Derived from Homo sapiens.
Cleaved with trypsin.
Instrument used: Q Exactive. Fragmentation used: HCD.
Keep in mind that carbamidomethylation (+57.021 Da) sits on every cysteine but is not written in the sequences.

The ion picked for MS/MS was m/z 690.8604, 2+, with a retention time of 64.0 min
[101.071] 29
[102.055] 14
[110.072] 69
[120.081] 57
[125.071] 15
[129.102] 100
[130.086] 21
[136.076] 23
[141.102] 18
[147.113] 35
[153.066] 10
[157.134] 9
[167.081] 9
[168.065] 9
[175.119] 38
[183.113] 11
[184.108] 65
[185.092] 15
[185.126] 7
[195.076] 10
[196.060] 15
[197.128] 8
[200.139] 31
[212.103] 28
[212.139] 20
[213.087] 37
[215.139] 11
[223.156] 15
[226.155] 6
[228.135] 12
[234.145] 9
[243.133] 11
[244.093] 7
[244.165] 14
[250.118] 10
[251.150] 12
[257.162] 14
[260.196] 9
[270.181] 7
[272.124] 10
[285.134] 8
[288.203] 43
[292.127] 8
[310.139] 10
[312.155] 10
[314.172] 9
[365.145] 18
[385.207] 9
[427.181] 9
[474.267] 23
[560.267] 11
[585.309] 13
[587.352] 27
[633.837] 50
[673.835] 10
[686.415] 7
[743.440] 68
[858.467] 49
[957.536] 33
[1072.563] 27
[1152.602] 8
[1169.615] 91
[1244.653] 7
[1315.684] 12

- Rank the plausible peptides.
  NPPDVDGVIGEIR
Reliability: near certain, 99%
Not ruled out: none close

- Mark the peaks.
  1169.615 y11 | 743.440 y7 | 184.108 a2 | 633.837 y12²⁺ | 858.467 y8 | 288.203 y2 | 175.119 y1 | 213.087 internal PD | 957.536 y9 | 212.103 b2 | 587.352 y5 | 1072.563 y10 | 474.267 y4 | 185.092 internal PD-CO | 102.055 Imm-E | 585.309 y11²⁺ | 243.133 internal EI | 215.139 internal EI-CO | 312.155 internal PDV | 195.076 b2-NH3 | 310.139 internal PPD | 272.124 internal VDG | 427.181 internal PDVD | 385.207 internal DGVI | 292.127 b3-NH3 | 686.415 y6 | 270.181 internal GVI